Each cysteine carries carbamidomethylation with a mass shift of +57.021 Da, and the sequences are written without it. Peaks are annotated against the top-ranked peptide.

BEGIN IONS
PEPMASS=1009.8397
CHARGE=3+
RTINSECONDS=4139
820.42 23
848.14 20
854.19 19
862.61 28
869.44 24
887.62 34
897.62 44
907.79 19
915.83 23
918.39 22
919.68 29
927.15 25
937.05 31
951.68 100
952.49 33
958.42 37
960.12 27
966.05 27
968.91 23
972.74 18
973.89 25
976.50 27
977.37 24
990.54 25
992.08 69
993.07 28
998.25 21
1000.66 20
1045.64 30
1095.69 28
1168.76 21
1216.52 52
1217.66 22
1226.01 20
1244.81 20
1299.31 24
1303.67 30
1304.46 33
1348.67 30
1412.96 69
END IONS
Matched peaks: y7 820.42, y8 919.68, y11 1216.52, y12 1303.67, y20²⁺ 1045.64, b20²⁺ 990.54, b23²⁺ 1168.76, b24²⁺ 1226.01, b25²⁺ 1299.31, b26²⁺ 1348.67, b27²⁺ 1412.96, b18-H2O²⁺ 897.62, y11 iso1 1217.66
First choice: LHTPAFATVSPEEISGSSPAEVQNFVQGK (confidence 90%)
Formula: C134H207N35O45
Theoretical neutral mass: 3026.4985 Da
Error: -0.4 ppm
Intensity explained: 34%
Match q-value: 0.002
Residues the ladder does not order: L1-V9, S10-S17, P19-A20, G28-K29

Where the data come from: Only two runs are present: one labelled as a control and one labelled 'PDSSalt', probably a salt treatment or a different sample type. Digestion of the proteins employed trypsin. Peptide fragmentation: CID. Fragment masses are of low resolution, good to about 0.5 m/z.